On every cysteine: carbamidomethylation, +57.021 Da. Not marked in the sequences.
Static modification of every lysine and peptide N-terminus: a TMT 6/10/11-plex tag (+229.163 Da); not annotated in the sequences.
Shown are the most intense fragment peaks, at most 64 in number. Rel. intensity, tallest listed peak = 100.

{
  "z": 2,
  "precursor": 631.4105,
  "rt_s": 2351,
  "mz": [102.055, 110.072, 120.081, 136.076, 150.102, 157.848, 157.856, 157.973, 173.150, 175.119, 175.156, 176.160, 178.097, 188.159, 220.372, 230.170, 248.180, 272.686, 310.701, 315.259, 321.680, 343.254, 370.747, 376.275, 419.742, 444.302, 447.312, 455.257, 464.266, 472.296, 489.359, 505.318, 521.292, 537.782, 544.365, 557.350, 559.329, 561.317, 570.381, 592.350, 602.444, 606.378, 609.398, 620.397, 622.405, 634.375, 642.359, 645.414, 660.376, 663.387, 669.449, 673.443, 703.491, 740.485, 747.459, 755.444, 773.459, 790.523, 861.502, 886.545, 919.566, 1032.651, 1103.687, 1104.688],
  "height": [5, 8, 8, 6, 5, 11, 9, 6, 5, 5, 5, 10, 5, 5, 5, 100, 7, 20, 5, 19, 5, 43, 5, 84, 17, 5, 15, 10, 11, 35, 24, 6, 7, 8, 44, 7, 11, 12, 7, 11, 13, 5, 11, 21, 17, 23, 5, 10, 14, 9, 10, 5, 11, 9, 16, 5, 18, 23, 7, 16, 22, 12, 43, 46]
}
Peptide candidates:
#1 LESTLLK [very strong, 99%]
Mods: only the fixed ones | Molecular formula: C52[13C]8H106N10[15N]2O16 | Theoretical neutral mass: 1260.8059 Da | Explained intensity: 47% | Bond coverage: 6 of 6 | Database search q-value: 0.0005 | Protein's organism: Oceanidesulfovibrio marinus | Neutral mass: 1260.806 Da
Ions assigned: {"cleaved tag": 230.170, "y1": 376.275, "b1": 343.254, "b2": 472.296, "y2": 489.359, "y5": 790.523, "y6": 919.566, "a1": 315.259, "b5": 773.459, "precursor-H2O^2": 622.405, "b6": 886.545, "b4": 660.376, "y3": 602.444, "y4": 703.491, "b3": 559.329, "b5-H2O": 755.444, "a2": 444.302, "E immonium": 102.055}
Another precursor seems to contribute: SFGLLNGGDSATPAK, charge 3, m/z 631.69; its peaks: y2 447.312, b3 521.292, y3 544.365, b4 634.375, y4 645.414, b5 747.459, b6 861.502

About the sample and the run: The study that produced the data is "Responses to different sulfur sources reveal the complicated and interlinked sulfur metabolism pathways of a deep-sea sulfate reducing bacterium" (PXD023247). Source organism: Oceanidesulfovibrio marinus. Sample conditions: run type: fraction series; strain: CS1; material: cells. Proteolysis was carried out with trypsin. How were the spectra acquired? On Q Exactive Plus, using HCD.